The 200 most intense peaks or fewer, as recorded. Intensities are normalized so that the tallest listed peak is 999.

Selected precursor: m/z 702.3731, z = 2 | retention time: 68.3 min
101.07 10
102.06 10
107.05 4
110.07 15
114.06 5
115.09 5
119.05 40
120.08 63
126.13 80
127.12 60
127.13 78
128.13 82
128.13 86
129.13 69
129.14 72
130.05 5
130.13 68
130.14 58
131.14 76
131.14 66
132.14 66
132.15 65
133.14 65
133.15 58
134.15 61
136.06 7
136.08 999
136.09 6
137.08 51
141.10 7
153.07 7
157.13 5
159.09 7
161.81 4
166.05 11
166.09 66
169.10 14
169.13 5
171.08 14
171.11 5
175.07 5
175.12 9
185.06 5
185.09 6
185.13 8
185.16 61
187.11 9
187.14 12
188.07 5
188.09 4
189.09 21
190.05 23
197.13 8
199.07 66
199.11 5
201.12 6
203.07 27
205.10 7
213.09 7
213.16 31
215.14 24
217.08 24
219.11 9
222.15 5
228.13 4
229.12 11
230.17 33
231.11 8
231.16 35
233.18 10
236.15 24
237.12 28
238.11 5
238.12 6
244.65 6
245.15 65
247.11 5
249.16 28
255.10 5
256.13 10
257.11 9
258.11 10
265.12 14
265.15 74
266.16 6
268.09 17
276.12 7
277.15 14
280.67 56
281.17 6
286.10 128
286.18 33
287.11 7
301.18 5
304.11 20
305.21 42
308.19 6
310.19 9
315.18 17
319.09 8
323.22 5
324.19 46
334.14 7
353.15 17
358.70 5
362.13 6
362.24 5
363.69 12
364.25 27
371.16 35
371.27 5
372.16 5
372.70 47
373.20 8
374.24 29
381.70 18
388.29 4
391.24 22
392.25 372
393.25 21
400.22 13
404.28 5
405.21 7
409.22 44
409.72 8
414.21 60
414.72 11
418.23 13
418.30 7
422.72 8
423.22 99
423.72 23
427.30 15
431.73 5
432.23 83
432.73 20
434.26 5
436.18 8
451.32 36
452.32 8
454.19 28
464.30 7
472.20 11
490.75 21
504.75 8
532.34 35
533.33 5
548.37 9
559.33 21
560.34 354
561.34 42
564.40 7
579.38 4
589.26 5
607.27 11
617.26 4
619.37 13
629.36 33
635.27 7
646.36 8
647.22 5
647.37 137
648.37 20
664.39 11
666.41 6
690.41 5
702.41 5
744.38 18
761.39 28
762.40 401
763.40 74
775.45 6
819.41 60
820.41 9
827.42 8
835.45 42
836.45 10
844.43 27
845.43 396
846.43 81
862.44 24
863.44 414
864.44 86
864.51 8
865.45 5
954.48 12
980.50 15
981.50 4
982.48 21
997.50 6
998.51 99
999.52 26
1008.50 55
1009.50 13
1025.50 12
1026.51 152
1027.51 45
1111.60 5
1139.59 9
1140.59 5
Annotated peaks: 166.09 (y1 +F), 265.15 (y2 +V), 392.25 (b1 +(+304.21)-S), 560.34 (b3 +PA), 647.37 (b4 +S), 762.40 (b5 +D), 863.44 (b6 +T), 1026.51 (b7 +Y), 1139.59 (b8 +I), 629.36 (b4-H2O), 744.38 (b5-H2O), 845.43 (b6-H2O), 1008.50 (b7-H2O), 364.25 (a1), 532.34 (a3), 619.37 (a4), 835.45 (a6), 998.51 (a7), 1111.60 (a8), 141.10 (internal PA-CO), 169.10 (internal PA), 175.07 (internal SD-CO), 185.06 (internal SD-H2O), 185.16 (internal IV-CO), 189.09 (internal DT-CO), 199.07 (internal DT-H2O), 203.07 (internal SD), 213.16 (internal IV), 217.08 (internal DT), 237.12 (internal TY-CO), 238.12 (internal PAS-H2O), 247.11 (internal TY-H2O), 249.16 (internal YI-CO), 256.13 (internal PAS), 265.12 (internal TY), 277.15 (internal YI), 286.10 (internal SDT-H2O), 304.11 (internal SDT), 371.16 (internal PASD), 472.20 (internal PASDT), 635.27 (internal PASDTY), 120.08 (immonium F), 136.08 (immonium Y), 305.21 (tag ion), 126.13 (reporter), 127.12 (reporter), 127.13 (reporter), 128.13 (reporter), 128.13 (reporter), 129.13 (reporter), 129.14 (reporter), 130.13 (reporter), 130.14 (reporter), 131.14 (reporter), 131.14 (reporter), 132.14 (reporter), 132.15 (reporter), 133.14 (reporter), 133.15 (reporter), 134.15 (reporter), 137.08 (immonium Y iso1), 266.16 (y2 iso1), 287.11 (internal SDT-H2O iso1), 372.16 (internal PASD iso1), 393.25 (b1 iso1), 561.34 (b3 iso1), 648.37 (b4 iso1), 763.40 (b5 iso1), 836.45 (a6 iso1), 846.43 (b6-H2O iso1), 864.44 (b6 iso1), 865.45 (b6 iso2), 999.52 (a7 iso1), 1009.50 (b7-H2O iso1), 1027.51 (b7 iso1), 1140.59 (b8 iso1)
Leading candidate: (+304.21)-SPASDTYIVF, probability 99%
Modifications: a TMTpro tag on the N-terminus; Monoisotopic mass: 1402.7305 Da; Error: +0.8 ppm; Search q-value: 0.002; From protein: Nascent polypeptide-associated complex subunit alpha (NACA, Q13765); Order not fixed by the main ion series: P2-A3

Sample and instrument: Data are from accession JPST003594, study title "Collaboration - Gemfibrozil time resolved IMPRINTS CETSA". The sample derives from Homo sapiens. Sample conditions: strain: PC3; fraction: 7. Digestion protease: trypsin. Instrument: Q Exactive; fragmentation: HCD.